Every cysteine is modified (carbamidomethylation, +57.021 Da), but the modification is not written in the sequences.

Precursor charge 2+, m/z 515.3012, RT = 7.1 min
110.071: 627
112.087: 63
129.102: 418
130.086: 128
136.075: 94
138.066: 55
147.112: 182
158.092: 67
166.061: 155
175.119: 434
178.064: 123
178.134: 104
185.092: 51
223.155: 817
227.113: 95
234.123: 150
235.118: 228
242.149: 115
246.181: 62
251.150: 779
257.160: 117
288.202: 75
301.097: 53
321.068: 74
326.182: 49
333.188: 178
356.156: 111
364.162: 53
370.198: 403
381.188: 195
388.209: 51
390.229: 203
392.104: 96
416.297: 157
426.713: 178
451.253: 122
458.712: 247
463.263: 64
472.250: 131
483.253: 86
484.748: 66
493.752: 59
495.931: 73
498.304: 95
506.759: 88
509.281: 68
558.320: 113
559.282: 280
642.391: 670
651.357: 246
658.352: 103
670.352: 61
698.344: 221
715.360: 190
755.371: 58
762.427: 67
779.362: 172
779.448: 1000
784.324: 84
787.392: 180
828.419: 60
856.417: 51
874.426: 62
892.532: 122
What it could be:
* HIHPELRK | 99%
Formula: C46H76N16O11
Precursor error: -0.1 ppm
Cleavages seen: 5 of 7
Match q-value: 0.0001
Precursor neutral mass: 1028.588 Da
Order not shown by the fragments: P4-E5, L6-R7
Assigned peaks:
m/z 779.448: y6
m/z 223.155: a2
m/z 251.150: b2
m/z 642.391: y5
m/z 110.071: Imm-H
m/z 129.102: y1-H2O
m/z 370.198: b3-H2O
m/z 235.118: HP internal
m/z 390.229: y6 2+
m/z 147.112: y1
m/z 416.297: y3
m/z 130.086: y1-NH3
m/z 892.532: y7
m/z 762.427: y6-NH3
m/z 112.087: Imm-R-NH3
m/z 364.162: HPE internal
m/z 388.209: b3

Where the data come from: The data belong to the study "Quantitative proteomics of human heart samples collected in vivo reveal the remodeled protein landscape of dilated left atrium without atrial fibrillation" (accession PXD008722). organism=Homo sapiens. Sample conditions: material: right atrium biopsy; clinical group: mitral valve regurgitation; fraction: 3. The digest was prepared with trypsin. Tandem mass spectra were obtained on Q Exactive by means of HCD fragmentation.